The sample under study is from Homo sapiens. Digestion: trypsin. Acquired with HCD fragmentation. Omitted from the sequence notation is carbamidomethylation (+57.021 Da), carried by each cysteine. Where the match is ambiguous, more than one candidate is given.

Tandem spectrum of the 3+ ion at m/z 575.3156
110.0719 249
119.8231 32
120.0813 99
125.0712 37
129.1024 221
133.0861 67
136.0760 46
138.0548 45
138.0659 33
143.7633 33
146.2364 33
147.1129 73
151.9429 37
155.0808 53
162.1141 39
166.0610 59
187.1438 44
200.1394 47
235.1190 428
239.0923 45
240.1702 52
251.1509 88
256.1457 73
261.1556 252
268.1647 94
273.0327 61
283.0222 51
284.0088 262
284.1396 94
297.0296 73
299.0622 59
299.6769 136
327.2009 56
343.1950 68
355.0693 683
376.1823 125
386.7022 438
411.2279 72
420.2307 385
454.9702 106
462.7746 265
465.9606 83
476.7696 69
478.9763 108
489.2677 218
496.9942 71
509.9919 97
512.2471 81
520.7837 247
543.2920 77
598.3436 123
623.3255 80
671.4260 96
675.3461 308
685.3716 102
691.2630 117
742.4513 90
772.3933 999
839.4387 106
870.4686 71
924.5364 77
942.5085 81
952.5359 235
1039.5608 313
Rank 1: PHLLHSPGLPWLDGGK
Reliability: high, 99%
Elemental formula: C81H122N22O20
Bonds covered: 11 of 15
From protein: Endothelial transcription factor GATA-2 (GATA2, P23769)
Location: 87-102
Organism: Homo sapiens
Order not fixed by the main ion series: P1-H2, L3-H5
Fragment assignments: imm H at 110.0719, y1-H2O at 129.1024, y1 at 147.1129, int. PG at 155.0808, b2 at 235.1190, int. HL at 251.1509, int. PW-CO at 256.1457, y3 at 261.1556, int. PGL at 268.1647, int. PW at 284.1396, b5^2 at 299.6769, b6^2 at 343.1950, y4 at 376.1823, y7^2 at 386.7022, b8-H2O^2 at 411.2279, b8^2 at 420.2307, b9^2 at 476.7696, y5 at 489.2677, int. PWLD at 512.2471, b5 at 598.3436, y12-H2O^2 at 623.3255, y6 at 675.3461, b6 at 685.3716, y7 at 772.3933, a9 at 924.5364, y9 at 942.5085, b9 at 952.5359, y10 at 1039.5608